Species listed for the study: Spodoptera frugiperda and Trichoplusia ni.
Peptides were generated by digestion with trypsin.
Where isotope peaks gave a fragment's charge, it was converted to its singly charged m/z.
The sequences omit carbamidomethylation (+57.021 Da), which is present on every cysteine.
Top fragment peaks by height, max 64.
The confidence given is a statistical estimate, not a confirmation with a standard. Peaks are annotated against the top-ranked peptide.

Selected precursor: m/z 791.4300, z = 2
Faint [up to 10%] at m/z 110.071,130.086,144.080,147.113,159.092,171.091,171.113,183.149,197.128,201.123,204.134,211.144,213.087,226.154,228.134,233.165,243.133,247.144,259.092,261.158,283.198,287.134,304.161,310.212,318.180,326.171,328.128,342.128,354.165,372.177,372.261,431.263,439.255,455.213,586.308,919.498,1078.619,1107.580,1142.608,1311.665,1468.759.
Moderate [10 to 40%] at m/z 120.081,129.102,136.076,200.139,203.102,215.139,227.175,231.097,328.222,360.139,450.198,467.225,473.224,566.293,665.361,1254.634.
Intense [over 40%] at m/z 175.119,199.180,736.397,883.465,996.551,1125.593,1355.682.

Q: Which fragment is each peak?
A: immonium F = 120.081, immonium Y = 136.076, AV internal = 171.113, y(1) = 175.119, IT-H2O internal = 197.128, a(2) = 199.180, TE-CO internal = 203.102, TE-H2O internal = 213.087, IT internal = 215.139, b(2) = 227.175, TE internal = 231.097, LF-CO internal = 233.165, EL internal = 243.133, EE internal = 259.092, LF internal = 261.158, y(2)-NH3 = 287.134, y(2) = 304.161, b(3)-H2O = 310.212, FAV internal = 318.180, b(3) = 328.222, TEE-H2O internal = 342.128, EEL-H2O internal = 354.165, TEE internal = 360.139, EEL internal = 372.177, LFAV internal = 431.263, b(4)-H2O = 439.255, y(3)-NH3 = 450.198, y(3) = 467.225, ITEE internal = 473.224, y(4) = 566.293, b(5) = 586.308, y(5) = 665.361, y(6) = 736.397, y(7) = 883.465, y(8) = 996.551, y(9)-H2O = 1107.580, y(9) = 1125.593, y(10) = 1254.634, y(11) = 1355.682, y(12) = 1468.759

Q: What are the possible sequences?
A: IITEELFAVVYER
Conf.: very strong
Lower-ranked matches: none found

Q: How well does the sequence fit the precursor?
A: Calculated m/z 791.4298 implies an error of +0.3 ppm.

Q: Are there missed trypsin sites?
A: None.